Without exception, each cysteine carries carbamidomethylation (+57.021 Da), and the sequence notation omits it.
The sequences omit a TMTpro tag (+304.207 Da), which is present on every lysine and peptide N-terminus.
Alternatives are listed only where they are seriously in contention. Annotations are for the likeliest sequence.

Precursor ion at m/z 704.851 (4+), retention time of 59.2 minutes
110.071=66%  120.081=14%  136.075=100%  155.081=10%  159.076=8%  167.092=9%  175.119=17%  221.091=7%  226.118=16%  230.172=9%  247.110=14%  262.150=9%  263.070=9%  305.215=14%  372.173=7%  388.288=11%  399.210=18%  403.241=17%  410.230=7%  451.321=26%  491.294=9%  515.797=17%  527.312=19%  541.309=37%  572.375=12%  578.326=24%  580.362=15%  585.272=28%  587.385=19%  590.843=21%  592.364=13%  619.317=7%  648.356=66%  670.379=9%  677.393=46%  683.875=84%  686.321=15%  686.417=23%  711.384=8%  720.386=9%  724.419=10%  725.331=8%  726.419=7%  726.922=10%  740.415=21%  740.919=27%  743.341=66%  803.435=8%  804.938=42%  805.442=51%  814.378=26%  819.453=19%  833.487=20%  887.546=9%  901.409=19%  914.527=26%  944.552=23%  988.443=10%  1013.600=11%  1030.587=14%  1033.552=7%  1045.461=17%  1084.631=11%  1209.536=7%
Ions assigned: y1 at 175.119; y2 at 262.150; y3 at 399.210; y5 at 585.272; y6 at 686.321; y7 at 743.341; y7(2+) at 372.173; y8 at 814.378; y9 at 901.409; y10 at 988.443; y11 at 1045.461; b1 at 491.294; b2 at 578.326; b3 at 677.393; b6 at 944.552; b7(2+) at 541.309; b8(2+) at 590.843; b9(2+) at 648.356; b10(2+) at 683.875; b11(2+) at 740.415; b12(2+) at 804.938; y7-H2O at 725.331; int(SA) at 159.076; int(YG) at 221.091; int(PLGHVD) at 619.317; imm. H at 110.071; imm. Y at 136.075; whole tag at 305.215; b11(2+)+i at 740.919; b12(2+)+i at 805.442
First choice: WSVPLGHVDAIEYGSSAGTGEHSR - almost certain, 99%
Modified residues: only the fixed ones | Chemical formula: C117[13C]7H187N33[15N]2O40 | Backbone bonds with an ion: 20 of 23 | Source protein: Rho guanine nucleotide exchange factor 10 (ARHGEF10, O15013) | Residues the ladder does not order: P4-G6, G20-E21

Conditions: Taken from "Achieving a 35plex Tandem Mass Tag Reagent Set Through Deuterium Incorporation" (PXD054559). The sample was prepared from Homo sapiens. The sample: material: cells. Enzyme: trypsin. The data were collected using HCD fragmentation.